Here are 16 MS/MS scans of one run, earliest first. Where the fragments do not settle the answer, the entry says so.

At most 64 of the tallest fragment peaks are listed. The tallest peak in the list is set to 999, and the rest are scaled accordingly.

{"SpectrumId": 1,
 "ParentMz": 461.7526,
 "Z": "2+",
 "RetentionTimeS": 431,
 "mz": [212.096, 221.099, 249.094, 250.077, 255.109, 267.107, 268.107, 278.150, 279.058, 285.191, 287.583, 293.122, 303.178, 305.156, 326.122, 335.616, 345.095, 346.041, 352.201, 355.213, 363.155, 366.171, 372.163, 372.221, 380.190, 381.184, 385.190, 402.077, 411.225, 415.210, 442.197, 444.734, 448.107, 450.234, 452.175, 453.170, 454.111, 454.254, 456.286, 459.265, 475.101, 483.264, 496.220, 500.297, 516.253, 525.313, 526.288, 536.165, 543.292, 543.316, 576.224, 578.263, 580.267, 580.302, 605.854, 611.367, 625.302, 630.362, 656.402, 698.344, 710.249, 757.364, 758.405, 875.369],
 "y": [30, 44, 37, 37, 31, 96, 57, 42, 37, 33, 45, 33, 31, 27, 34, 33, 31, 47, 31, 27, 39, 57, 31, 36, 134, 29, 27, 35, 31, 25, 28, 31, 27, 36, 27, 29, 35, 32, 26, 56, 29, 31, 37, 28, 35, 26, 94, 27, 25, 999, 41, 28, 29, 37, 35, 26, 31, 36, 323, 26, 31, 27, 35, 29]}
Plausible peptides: no confident match
Observed mass: 921.491 Da

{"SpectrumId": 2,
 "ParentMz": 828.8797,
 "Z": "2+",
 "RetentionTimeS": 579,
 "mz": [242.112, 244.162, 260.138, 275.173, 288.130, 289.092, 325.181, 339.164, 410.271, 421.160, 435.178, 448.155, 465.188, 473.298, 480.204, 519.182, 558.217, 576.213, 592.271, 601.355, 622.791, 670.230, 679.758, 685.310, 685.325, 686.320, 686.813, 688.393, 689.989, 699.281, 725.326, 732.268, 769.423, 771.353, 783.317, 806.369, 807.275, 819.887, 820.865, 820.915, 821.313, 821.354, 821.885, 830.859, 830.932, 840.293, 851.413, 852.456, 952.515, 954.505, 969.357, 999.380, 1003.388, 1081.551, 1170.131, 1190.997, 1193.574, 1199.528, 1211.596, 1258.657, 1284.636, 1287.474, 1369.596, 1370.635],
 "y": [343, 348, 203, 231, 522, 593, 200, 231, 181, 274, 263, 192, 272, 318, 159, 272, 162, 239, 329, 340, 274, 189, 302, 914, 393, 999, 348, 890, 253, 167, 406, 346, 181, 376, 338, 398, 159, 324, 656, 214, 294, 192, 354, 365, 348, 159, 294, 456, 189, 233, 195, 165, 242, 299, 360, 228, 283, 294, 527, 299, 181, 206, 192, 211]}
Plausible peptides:
1) TWC[+57.0215]QETYSQTKPK (0.99)
Molecular formula: C72H109N19O24S
Calculated monoisotopic mass: 1655.7614 Da
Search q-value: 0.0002
Observed mass: 1655.745 Da
Order not fixed by the main ion series: T1-W2, T6-Y7, T10-K11, P12-K13
What each peak is:
mz,ion
688.39,y6
288.13,b2
685.33,y11(2+)
244.16,y2
601.36,y5
819.89,prec-H2O(2+)
473.30,y4
1081.55,y9
576.21,b4
260.14,a2
969.36,b7
448.16,b3
952.52,y8
558.22,b4-H2O

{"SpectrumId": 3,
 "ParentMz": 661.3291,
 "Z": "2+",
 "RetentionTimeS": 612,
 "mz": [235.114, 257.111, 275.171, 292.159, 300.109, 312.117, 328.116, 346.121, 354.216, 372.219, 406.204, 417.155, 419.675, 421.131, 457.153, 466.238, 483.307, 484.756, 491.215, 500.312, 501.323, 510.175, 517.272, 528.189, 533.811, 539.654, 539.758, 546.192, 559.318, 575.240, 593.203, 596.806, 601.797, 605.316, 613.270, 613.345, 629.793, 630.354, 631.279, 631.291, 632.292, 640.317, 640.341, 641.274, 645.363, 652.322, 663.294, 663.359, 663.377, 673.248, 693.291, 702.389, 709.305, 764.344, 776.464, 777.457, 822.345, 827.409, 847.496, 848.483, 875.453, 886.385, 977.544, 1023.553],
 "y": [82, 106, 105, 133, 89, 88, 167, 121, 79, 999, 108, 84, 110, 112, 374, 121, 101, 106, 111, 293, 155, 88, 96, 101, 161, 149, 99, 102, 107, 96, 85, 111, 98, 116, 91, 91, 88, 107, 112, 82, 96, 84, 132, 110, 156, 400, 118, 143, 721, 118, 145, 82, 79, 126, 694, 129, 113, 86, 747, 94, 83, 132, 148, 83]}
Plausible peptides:
1) ESEEALYKPGAK (0.99)
Molecular formula: C58H92N14O21
Calculated monoisotopic mass: 1320.6561 Da
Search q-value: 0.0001
Observed mass: 1320.644 Da
Order not fixed by the main ion series: S2-E3, G10-K12
What each peak is:
mz,ion
372.22,y4
847.50,y8
663.38,y6
776.46,y7
652.32,prec-H2O(2+)
457.15,b4-H2O
500.31,y5
328.12,b3-H2O
346.12,b3
822.35,b7
596.81,y11(2+)
641.27,b6-H2O
275.17,y3
546.19,b5
528.19,b5-H2O
417.16,int(SEEA)

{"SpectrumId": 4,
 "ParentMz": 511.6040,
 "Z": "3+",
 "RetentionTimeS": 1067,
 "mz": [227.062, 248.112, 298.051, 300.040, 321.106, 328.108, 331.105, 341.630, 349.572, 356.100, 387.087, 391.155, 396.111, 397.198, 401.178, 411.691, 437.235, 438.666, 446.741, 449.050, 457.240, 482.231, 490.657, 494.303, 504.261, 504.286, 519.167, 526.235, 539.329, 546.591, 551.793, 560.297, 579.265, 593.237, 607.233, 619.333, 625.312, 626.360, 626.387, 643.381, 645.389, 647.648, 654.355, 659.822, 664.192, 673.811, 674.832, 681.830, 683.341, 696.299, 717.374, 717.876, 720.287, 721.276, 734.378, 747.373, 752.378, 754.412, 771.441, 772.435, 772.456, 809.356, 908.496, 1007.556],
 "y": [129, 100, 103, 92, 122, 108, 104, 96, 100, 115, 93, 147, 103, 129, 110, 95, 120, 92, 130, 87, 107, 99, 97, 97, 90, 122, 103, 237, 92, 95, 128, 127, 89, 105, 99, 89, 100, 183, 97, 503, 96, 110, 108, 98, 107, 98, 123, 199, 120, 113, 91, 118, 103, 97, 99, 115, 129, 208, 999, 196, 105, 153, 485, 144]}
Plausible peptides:
1) VVT[-18.0106]DEVHQNQILR (0.15)
2) VVTD[-18.0106]EVHQNQILR (0.10)
3) VVTDE[-18.0106]VHQNQILR (0.10)
4) anything else (0.65)
Observed mass: 1531.790 Da
What each peak is for the leading candidate:
mz,ion
771.44,y6
643.38,y5
908.50,y7
526.24,b5
754.41,y6-NH3
626.36,y5-NH3
1007.56,y8
397.20,b4
560.30,y9-NH3(2+)
504.29,y8(2+)
717.88,y12(2+) iso1
328.11,int(T[-18.0106]DE)
625.31,b6
717.37,y12(2+)

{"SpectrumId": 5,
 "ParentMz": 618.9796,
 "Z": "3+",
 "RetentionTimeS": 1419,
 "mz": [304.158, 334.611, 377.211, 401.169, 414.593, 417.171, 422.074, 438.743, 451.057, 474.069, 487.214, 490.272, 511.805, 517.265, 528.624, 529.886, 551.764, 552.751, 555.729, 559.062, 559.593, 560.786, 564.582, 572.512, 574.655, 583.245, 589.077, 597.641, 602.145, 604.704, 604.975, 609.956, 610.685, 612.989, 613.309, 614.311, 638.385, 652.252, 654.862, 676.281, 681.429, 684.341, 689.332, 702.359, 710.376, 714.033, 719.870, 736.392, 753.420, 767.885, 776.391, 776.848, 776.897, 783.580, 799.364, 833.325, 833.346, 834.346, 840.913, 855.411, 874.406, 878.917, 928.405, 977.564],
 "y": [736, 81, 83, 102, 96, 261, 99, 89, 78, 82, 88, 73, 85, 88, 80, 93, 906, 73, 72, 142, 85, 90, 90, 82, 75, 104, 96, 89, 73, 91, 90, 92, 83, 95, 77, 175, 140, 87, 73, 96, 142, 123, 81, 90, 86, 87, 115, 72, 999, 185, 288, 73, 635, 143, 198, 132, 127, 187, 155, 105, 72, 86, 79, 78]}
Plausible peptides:
1) RPLTVADIRPGMEN[+0.9840]ER (0.60)
2) anything else (0.40)
Observed mass: 1853.917 Da
What each peak is:
mz,ion
753.42,b7
551.76,y9(2+)
304.16,y2
776.39,b14(2+)
417.17,y7(2+)
767.89,b14-NH3(2+)
840.91,b15(2+)
638.39,b6
833.35,y7
401.17,y3-H2O
710.38,b13-NH3(2+)
511.81,b9(2+)
377.21,b7(2+)
613.31,prec-NH3(3+)
736.39,b7-NH3

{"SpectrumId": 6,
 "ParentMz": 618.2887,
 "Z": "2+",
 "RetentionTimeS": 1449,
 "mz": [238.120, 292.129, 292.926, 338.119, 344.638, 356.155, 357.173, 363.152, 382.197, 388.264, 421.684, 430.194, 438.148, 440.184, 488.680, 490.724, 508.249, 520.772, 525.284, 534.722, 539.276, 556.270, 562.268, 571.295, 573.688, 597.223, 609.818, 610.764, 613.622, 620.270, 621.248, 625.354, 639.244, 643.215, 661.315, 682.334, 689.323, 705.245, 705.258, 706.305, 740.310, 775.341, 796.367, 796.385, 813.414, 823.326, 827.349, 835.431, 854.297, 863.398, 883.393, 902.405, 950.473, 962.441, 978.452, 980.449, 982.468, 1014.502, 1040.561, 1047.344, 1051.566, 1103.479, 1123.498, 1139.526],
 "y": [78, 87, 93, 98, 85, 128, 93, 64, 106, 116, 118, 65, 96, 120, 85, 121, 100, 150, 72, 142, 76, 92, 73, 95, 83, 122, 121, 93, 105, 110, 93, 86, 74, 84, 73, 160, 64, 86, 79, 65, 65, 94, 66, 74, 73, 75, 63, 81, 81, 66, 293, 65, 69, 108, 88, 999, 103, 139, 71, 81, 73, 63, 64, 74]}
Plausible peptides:
1) PSAPSSFYSHR (0.80)
2) anything else (0.20)
Observed mass: 1234.563 Da
What each peak is:
mz,ion
980.45,y8
883.39,y7
490.72,y8(2+)
962.44,y8-H2O
562.27,y4
796.37,y6

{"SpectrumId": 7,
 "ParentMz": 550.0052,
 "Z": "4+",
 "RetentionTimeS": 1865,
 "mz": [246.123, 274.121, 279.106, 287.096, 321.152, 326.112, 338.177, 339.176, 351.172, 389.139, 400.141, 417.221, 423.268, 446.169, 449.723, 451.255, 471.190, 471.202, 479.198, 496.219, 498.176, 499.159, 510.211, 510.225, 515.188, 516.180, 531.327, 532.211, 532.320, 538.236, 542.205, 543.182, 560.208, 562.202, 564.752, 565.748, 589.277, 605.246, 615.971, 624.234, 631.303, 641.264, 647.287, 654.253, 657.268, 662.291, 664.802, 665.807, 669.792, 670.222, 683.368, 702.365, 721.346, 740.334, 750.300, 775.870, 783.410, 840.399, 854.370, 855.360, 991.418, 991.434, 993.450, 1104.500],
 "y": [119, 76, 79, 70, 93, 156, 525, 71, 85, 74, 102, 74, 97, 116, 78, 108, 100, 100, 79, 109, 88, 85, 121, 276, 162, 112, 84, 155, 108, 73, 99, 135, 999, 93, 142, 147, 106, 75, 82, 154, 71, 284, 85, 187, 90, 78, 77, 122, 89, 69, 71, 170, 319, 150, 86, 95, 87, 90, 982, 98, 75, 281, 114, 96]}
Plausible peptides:
1) C[+57.0215]IDGNPVLLSHHNVMGDYR (0.99)
Molecular formula: C93H145N29O29S2
Calculated monoisotopic mass: 2196.0204 Da
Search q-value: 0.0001
Observed mass: 2195.992 Da
Order not fixed by the main ion series: C1-I2, L9-S10, G16-D17, Y18-R19
What each peak is:
mz,ion
560.21,b5
854.37,y7
338.18,y2
721.35,y12(2+)
641.26,y5
991.43,y8
510.23,y4
532.21,a5
624.23,y5-NH3
740.33,y6
564.75,y9(2+)
543.18,b5-NH3
246.12,a2
446.17,b4
496.22,y8(2+)
542.21,b5-H2O
321.15,y2-NH3
657.27,b6
351.17,int(HNV)
664.80,y11(2+)
274.12,b2
389.14,b3
287.10,int(DGN)

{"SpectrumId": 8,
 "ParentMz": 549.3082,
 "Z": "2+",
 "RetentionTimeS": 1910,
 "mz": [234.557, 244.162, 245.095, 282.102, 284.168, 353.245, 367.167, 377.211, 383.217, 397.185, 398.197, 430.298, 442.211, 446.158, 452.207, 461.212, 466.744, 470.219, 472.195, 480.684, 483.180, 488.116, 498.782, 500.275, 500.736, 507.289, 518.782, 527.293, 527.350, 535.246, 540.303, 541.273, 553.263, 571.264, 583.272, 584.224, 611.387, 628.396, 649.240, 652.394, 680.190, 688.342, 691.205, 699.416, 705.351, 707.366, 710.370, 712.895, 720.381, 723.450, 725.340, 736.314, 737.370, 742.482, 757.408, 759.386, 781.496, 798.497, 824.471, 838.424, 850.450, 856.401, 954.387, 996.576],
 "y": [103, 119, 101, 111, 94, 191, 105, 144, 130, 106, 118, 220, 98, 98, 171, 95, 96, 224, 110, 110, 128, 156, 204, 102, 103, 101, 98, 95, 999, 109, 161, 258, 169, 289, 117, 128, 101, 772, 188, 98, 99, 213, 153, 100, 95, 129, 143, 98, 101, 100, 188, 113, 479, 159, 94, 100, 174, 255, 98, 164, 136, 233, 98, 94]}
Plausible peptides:
1) TDT[-18.0106]GLTPGLLK (0.40)
2) TD[-18.0106]TGLTPGLLK (0.25)
3) T[-18.0106]DTGLTPGLLK (0.25)
Observed mass: 1096.602 Da
What each peak is for the leading candidate:
mz,ion
527.35,y5
628.40,y6
571.26,b6
798.50,y8
470.22,b5
430.30,y4
498.78,y10(2+)
725.34,b8
452.21,b5-H2O
553.26,b6-H2O
838.42,b9
540.30,prec-H2O(2+)
282.10,b3-H2O
996.58,y10

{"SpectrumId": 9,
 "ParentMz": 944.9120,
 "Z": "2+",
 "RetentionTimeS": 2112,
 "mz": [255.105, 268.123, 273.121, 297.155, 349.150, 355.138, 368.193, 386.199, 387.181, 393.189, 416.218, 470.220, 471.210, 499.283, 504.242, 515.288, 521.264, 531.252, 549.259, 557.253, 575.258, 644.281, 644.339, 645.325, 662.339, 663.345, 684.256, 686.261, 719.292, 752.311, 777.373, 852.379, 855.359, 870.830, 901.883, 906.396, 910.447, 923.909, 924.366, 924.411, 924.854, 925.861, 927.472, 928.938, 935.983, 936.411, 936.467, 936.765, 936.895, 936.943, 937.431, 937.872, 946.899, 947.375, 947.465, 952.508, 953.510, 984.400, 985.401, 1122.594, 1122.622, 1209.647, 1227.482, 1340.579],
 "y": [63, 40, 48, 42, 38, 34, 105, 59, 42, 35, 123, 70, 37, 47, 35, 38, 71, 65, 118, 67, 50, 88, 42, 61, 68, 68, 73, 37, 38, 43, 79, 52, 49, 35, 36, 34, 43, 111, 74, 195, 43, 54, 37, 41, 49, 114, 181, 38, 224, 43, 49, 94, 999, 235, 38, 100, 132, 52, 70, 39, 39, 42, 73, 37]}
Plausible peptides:
1) ANSLYIDQEK[+43.0058]C[+57.0215]MSMR (0.90)
Molecular formula: C76H125N23O27S3
Calculated monoisotopic mass: 1887.8277 Da
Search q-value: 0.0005
Observed mass: 1887.809 Da
Order not fixed by the main ion series: A1-N2, C11-M12, S13-R15
What each peak is:
mz,ion
549.26,b5
936.41,prec-NH3(2+)
368.19,b4-H2O
777.37,b7
684.26,y5
1227.48,y9
662.34,b6
531.25,b5-H2O
255.11,b3-H2O
645.33,b6-NH3
386.20,b4
852.38,y13(2+)
984.40,y7
855.36,y6
273.12,b3
752.31,y11(2+)
644.34,b6-H2O
1340.58,y10
393.19,y3

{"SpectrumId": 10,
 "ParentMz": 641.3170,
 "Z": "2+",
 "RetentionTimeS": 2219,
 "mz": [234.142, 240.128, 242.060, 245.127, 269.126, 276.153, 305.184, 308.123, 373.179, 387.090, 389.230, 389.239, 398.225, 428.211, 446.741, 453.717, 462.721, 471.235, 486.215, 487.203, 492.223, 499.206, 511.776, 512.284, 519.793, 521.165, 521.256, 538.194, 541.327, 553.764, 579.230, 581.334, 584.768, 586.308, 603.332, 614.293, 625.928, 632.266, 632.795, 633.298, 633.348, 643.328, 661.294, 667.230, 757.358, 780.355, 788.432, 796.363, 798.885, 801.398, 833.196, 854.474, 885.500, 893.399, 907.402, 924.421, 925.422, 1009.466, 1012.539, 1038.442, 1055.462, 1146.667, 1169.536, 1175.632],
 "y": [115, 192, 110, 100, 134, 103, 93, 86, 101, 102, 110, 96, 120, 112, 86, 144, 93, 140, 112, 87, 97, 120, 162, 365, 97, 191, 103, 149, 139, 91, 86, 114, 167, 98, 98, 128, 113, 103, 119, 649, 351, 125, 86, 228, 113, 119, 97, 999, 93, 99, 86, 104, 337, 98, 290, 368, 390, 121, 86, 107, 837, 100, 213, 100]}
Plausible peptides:
1) LLMQYDELEK (0.99)
Molecular formula: C57H92N12O19S
Calculated monoisotopic mass: 1280.6322 Da
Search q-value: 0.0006
Observed mass: 1280.619 Da
Order not fixed by the main ion series: D6-E7, E9-K10
What each peak is:
mz,ion
796.36,y6
1055.46,y8
633.30,y5
925.42,y7 iso1
924.42,y7
907.40,y7-NH3
584.77,y9(2+)
538.19,int(MQYD)
453.72,y7-H2O(2+)
632.80,prec-NH3(2+)
1038.44,y8-NH3
276.15,y2
893.40,b7
389.24,y3
462.72,y7(2+)

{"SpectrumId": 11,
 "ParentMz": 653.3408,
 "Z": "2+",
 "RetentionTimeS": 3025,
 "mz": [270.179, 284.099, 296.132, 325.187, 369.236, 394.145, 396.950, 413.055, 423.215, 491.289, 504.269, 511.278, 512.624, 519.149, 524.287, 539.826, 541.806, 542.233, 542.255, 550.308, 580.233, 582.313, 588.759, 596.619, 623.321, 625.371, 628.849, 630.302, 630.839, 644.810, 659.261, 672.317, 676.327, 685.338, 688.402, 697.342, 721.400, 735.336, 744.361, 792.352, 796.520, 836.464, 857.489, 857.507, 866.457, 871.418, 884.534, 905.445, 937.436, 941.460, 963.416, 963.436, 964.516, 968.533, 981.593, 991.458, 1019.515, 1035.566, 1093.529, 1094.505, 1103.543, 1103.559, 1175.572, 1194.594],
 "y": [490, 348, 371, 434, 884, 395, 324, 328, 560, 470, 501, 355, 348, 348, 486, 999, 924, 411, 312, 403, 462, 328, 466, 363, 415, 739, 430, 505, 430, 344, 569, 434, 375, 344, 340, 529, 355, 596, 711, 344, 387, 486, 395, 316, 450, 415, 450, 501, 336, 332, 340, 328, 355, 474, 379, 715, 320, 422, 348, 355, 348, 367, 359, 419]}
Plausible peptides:
1) LVGVFHTEYGAL (0.55)
2) anything else (0.45)
Observed mass: 1304.667 Da
What each peak is:
mz,ion
270.18,b3
1103.56,b10
1093.53,y10
937.44,y8

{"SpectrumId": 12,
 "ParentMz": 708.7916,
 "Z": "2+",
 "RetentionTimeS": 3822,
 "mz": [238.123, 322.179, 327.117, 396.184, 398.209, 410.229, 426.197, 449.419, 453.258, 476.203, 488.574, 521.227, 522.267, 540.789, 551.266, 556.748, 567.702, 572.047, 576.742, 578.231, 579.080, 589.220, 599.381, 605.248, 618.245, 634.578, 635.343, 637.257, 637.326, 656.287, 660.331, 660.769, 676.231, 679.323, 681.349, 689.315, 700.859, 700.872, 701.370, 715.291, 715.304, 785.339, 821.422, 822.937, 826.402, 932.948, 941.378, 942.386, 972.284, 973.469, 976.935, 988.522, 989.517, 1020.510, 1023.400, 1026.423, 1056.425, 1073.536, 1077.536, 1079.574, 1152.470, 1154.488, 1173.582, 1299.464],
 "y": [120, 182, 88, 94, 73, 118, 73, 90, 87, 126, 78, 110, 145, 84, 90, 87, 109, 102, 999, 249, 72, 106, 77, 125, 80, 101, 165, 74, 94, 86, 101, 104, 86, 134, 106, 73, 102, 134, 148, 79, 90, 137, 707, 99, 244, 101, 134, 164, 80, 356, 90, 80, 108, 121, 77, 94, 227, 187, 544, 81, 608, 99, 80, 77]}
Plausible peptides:
1) TYPNEC[+57.0215]TLC[+57.0215]MK (0.60)
2) anything else (0.40)
Observed mass: 1415.569 Da
What each peak is:
mz,ion
576.74,y9(2+)
1152.47,y9
941.38,y7
476.20,b4
605.25,b5
551.27,y4
715.30,int(PNEC[+57.0215]TL)

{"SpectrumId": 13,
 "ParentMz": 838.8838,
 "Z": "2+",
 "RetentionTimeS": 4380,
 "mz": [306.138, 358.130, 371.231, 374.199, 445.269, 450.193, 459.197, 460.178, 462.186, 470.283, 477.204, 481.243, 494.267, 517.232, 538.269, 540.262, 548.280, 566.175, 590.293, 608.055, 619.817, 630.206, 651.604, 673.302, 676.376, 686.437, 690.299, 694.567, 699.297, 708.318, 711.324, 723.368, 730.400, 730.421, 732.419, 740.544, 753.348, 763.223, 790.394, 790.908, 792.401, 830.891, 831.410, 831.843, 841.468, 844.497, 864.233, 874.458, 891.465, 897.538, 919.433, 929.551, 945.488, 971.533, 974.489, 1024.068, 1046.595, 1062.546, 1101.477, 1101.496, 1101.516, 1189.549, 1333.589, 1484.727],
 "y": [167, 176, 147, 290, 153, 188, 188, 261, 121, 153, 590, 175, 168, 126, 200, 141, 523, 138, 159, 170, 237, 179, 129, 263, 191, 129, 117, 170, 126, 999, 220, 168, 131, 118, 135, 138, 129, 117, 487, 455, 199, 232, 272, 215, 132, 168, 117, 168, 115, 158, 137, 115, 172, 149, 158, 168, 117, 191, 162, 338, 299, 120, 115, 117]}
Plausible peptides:
1) SQFNVPMLYFMGDK (0.45)
2) anything else (0.55)
Observed mass: 1675.753 Da
What each peak is:
mz,ion
477.20,b4
1101.52,y9
460.18,b4-NH3
450.19,y4
459.20,b4-H2O

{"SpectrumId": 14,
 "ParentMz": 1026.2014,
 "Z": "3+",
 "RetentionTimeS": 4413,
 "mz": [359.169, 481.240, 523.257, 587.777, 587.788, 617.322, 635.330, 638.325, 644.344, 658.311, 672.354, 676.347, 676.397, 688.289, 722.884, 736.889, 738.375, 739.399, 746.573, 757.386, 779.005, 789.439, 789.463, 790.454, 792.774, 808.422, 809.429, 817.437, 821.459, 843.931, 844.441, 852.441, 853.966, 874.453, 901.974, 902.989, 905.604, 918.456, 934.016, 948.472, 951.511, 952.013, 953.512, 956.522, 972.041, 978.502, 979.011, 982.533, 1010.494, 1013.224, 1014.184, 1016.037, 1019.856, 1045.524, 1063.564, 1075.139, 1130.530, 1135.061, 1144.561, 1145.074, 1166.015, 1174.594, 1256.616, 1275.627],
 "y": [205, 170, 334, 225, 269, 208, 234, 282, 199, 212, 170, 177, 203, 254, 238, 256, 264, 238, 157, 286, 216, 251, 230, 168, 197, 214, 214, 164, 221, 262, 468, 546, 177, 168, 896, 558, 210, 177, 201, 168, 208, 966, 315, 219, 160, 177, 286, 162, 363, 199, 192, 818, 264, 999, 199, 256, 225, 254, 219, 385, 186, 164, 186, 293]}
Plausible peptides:
1) GLVVMSTDLEEVVSSILNVKIPEMWMR picked at isotope +1 (0.45)
2) anything else (0.55)
Observed mass: 3075.582 Da (M+1 peak)
What each peak is:
mz,ion
1045.52,b10
952.01,y16(2+) iso1
901.97,y15(2+)
1016.04,y17(2+)
852.44,y14(2+)
1019.86,prec-H2O(3+)
843.93,y14-NH3(2+)
951.51,y16(2+)

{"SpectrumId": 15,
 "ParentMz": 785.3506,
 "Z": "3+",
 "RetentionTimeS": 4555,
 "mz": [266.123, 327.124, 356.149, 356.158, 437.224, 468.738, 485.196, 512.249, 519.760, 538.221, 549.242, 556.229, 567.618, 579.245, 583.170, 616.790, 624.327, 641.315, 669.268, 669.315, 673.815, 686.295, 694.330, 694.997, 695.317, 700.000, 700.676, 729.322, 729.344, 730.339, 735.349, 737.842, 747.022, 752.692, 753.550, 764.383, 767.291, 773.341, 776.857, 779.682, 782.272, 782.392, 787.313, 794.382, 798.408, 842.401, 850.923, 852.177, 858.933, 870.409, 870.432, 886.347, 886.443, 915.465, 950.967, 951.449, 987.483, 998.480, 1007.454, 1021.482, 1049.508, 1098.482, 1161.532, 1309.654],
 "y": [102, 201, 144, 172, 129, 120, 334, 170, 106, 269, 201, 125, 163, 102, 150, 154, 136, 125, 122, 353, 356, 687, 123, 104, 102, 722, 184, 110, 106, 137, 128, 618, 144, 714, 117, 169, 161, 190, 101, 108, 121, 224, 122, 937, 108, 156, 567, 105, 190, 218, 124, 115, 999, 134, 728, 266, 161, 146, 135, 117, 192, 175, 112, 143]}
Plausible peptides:
1) GTGS[+79.9663]AEALLQNAYQAIHNEMR (0.85)
2) GT[+79.9663]GSAEALLQNAYQAIHNEMR (0.10)
Molecular formula: C95H153N30O36PS
Calculated monoisotopic mass: 2353.0522 Da
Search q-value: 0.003
Observed mass: 2353.030 Da
Order not fixed by the main ion series: G1-T2, G3-A5, A15-I16, N18-R21
What each peak is for the leading candidate:
mz,ion
886.44,y15(2+)
794.38,y13(2+)
950.97,y16(2+)
752.69,prec-H3PO4(3+)
686.30,y5
737.84,y12(2+)
850.92,y14(2+)
673.82,y11(2+)
669.32,b8-H3PO4
485.20,b6-H3PO4
782.39,b9-H3PO4
549.24,y4
1049.51,y19-H3PO4(2+)
1098.48,y19(2+)
356.16,b5-H3PO4
767.29,b8
842.40,y14-NH3(2+)
616.79,y10(2+)
583.17,b6
998.48,y8
556.23,b7-H3PO4
870.43,y7
669.27,y5-NH3
1161.53,y9
729.32,y12-NH3(2+)
779.68,prec-NH3(3+)
266.12,y4-H2O(2+)

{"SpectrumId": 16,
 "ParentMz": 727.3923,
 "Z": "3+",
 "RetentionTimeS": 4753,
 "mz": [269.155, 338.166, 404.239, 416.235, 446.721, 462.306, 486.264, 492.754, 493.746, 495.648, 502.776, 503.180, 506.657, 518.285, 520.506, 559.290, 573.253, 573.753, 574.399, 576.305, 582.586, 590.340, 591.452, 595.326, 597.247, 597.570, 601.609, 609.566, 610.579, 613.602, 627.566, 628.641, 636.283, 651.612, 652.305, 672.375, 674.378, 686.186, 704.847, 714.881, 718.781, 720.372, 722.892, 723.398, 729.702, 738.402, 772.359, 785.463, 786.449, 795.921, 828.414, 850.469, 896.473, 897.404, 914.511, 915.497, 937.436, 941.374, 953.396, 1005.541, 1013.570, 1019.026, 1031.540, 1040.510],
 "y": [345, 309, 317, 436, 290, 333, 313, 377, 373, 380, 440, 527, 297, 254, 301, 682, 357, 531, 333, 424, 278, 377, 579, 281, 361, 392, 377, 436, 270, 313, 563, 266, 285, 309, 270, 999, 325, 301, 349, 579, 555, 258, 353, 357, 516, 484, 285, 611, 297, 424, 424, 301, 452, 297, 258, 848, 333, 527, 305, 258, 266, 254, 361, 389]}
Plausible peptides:
1) AILQFYPK[+43.0058]YVELINQAAR (0.40)
2) anything else (0.60)
Observed mass: 2179.155 Da
What each peak is:
mz,ion
672.38,y6
559.29,y5
785.46,y7
502.78,b8(2+)
795.92,y13-NH3(2+)
723.40,y12(2+) iso1
722.89,y12(2+)
674.38,y11(2+)
1013.57,y9
914.51,y8

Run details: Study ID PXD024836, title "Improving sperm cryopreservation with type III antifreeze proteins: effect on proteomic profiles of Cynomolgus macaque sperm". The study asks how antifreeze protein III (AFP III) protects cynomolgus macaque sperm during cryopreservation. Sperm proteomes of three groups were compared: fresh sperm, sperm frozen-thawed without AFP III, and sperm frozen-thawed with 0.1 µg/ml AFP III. Experimental condition: organism: Macaca fascicularis; material: sperm. Protease: trypsin. Data acquired on timsTOF Pro.